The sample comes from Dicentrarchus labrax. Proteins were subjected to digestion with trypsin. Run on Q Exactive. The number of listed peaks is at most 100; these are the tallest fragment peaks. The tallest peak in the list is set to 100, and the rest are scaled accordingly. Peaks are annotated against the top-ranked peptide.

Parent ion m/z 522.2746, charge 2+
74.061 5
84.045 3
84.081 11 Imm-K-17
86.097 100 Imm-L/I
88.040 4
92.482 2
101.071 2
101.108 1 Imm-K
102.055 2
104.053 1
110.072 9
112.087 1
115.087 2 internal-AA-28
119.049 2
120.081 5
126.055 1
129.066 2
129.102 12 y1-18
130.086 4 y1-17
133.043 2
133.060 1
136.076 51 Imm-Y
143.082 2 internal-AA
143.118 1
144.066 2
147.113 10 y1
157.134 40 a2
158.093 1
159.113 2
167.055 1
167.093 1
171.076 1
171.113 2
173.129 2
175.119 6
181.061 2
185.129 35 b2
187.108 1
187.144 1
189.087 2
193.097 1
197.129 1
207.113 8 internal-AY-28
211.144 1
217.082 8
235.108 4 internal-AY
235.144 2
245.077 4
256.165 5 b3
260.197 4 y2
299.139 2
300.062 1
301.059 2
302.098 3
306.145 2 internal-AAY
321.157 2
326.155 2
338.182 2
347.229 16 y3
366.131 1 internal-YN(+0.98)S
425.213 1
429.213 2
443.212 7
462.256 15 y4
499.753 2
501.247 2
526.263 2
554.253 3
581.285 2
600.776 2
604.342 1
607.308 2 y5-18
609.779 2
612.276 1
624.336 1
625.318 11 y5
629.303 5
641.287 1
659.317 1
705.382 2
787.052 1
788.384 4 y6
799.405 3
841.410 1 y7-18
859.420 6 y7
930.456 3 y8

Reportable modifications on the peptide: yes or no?
Yes, specifically deamidation on N6.

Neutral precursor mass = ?
From (m/z − 1.00728) × 2 we get 1042.535 Da.

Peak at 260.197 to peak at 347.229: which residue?
Gap: 87.032 | Match: serine (S) | Residue mass: 87.032

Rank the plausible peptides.
1. LAAYYN(+0.98)SLK | very strong, 99%

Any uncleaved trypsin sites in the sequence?
The peptide contains none.

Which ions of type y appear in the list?
y1, y2, y3, y4, y5, y6, y7 and y8.